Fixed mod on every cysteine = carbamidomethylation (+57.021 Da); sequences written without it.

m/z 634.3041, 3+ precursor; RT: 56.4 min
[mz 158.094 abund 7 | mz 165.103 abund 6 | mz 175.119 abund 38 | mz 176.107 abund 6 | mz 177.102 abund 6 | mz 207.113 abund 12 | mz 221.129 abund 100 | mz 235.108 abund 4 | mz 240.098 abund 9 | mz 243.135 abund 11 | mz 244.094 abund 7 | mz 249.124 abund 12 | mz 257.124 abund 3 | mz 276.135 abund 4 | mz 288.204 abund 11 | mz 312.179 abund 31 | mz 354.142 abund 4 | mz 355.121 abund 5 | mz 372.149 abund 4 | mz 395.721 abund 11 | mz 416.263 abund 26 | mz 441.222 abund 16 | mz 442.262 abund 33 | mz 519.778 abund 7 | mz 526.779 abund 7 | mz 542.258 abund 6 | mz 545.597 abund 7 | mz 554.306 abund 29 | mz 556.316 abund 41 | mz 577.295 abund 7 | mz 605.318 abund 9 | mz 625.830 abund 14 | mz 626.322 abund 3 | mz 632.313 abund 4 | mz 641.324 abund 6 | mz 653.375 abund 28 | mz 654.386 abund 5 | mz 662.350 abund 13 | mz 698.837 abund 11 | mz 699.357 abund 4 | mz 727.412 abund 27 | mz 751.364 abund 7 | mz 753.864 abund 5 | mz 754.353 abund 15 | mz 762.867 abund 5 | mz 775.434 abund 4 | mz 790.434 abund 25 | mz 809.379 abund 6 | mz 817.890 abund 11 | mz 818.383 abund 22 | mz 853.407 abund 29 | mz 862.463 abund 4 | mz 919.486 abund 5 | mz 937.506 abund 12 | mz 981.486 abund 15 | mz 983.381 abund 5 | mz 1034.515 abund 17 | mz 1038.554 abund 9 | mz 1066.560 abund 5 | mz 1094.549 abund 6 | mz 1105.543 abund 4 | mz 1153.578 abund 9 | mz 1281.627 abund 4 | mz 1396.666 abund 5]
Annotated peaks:
m/z 175.12: y1 +R
m/z 312.18: y2 +H
m/z 441.22: y3 +E
m/z 554.31: y4 +I
m/z 653.38: y5 +V
m/z 790.43: y6 +H
m/z 395.72: y6^2
m/z 937.51: y7 +F
m/z 1038.55: y8 +T
m/z 519.78: y8^2
m/z 1153.58: y9 +D
m/z 577.30: y9^2
m/z 1281.63: y10 +Q
m/z 641.32: y10^2
m/z 1396.67: y11 +D
m/z 698.84: y11^2
m/z 762.87: y12^2 +Q
m/z 249.12: b2 +TF
m/z 158.09: y1-NH3
m/z 919.49: y7-H2O
m/z 632.31: y10-H2O^2
m/z 753.86: y12-H2O^2
m/z 754.35: y12-NH3^2
m/z 817.89: y13-H2O^2
m/z 818.38: y13-NH3^2
m/z 221.13: a2
m/z 243.14: int(IE)
m/z 244.09: int(QD)
m/z 257.12: int(QQ)
m/z 276.14: int(FQ)
Proposed sequence: TFQQDQDTFHVIEHR
Probability correct: 99%
Mods: none
Molecular formula: C83H121N25O27
Theoretical neutral mass: 1899.8864 Da
Precursor error: +2.2 ppm
Bonds covered: 13 of 14
Protein match: Tetraspanin (732926, Q1HQ39)
Organism: Bombyx mori
Order taken from the database: T1-F2

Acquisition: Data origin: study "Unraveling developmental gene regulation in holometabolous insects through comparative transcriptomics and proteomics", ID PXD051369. Source species: Bombyx mori. Sample details: material: whole animal; time: pupa, day 3 post-pupation; stage: pupa. Digestion: trypsin. Measured on Orbitrap Exploris 480 (HCD).